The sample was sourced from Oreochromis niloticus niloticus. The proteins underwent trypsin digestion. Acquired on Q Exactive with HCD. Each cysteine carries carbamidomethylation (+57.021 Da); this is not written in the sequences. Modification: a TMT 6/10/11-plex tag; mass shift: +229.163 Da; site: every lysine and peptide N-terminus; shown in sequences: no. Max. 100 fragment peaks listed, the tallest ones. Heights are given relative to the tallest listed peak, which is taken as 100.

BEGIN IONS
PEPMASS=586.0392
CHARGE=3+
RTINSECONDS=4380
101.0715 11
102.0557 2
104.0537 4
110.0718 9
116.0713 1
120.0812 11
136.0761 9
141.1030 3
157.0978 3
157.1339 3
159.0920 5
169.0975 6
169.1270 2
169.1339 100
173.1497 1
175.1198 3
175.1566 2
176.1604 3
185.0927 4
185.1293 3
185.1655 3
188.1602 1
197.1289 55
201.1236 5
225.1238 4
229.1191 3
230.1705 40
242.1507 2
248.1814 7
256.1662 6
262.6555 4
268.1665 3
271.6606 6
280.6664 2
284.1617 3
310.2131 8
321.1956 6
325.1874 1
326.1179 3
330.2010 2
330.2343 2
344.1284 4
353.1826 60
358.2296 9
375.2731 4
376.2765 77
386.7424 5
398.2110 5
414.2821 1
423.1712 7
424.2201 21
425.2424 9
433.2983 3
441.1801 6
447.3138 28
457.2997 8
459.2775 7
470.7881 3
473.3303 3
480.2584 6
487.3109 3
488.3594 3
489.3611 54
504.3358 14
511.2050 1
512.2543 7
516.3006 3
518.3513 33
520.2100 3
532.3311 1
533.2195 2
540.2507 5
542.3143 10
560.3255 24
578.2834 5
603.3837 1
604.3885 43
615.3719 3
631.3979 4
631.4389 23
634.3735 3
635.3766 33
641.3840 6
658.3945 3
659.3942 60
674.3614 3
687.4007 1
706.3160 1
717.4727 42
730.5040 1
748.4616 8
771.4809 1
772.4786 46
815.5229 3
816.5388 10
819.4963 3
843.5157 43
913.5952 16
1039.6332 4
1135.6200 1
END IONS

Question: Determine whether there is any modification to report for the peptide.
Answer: No reportable modification.

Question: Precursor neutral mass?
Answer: 1755.096 Da, i.e. (m/z − 1.00728) × 3.

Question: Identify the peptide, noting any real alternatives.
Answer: QTTVLAPVIDLK, 99%

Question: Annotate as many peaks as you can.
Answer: immonium Q 101.0715 | int. AP-CO 141.1030 | int. LA-CO 157.1339 | int. AP 169.0975 | int. PV-CO 169.1339 | int. LA 185.1293 | int. PV 197.1289 | int. TV 201.1236 | int. ID 229.1191 | whole tag 230.1705 | int. APV 268.1665 | int. PVI 310.2131 | a1 330.2343 | b1 358.2296 | y1 376.2765 | int. PVID 425.2424 | y6++ 457.2997 | b2 459.2775 | y2 489.3611 | a3 532.3311 | b3-H2O 542.3143 | b3 560.3255 | y3 604.3885 | a4 631.3979 | b4-H2O 641.3840 | b4 659.3942 | y4 717.4727 | b5 772.4786 | a6 815.5229 | y5 816.5388 | b6 843.5157 | y6 913.5952 | b8 1039.6332

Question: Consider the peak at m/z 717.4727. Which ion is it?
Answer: That's y4 at m/z 717.4727, in other words the last 4 residues (IDLK), charge 1+.

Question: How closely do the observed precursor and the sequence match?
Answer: Error +2.6 ppm vs. calculated m/z 586.0377.

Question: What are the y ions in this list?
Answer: y1, y2, y3, y4, y5 and y6.